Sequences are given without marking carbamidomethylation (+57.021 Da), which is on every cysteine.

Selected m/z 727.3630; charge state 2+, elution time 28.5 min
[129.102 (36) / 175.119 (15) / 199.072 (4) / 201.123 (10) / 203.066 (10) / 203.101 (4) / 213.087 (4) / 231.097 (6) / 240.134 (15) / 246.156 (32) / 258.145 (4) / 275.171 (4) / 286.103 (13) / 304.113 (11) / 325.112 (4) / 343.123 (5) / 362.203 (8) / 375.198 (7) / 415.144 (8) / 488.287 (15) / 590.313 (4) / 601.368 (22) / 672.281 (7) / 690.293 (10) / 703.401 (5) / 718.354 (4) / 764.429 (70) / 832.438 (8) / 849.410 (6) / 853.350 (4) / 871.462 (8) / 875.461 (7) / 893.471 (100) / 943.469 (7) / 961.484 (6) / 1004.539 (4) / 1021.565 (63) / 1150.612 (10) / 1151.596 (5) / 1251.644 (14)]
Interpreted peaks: y1 (175.12), b2 (203.07), internal-TE-28 (203.10), internal-TE-18 (213.09), internal-TE (231.10), internal-EK-18 (240.13), y2 (246.16), internal-EK (258.15), b3-18 (286.10), b3 (304.11), y3 (375.20), b4-18 (415.14), y4 (488.29), y5 (601.37), b6-18 (672.28), b6 (690.29), p-18^2+ (718.35), y6 (764.43), b7 (853.35), y7-18 (875.46), y7 (893.47), y8-17 (1004.54), y8 (1021.57), y9 (1150.61)
Proposed sequence: SDTEKEYILEAR 99%
PTMs: none | Calculated monoisotopic mass: 1452.7096 Da | Precursor mass error: +1.2 ppm | Residues whose order the peaks leave open: S1-D2

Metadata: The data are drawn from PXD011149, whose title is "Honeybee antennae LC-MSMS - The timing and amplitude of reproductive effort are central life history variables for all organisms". Source organism: Apis mellifera. Proteins were digested with trypsin. Measured on Q Exactive.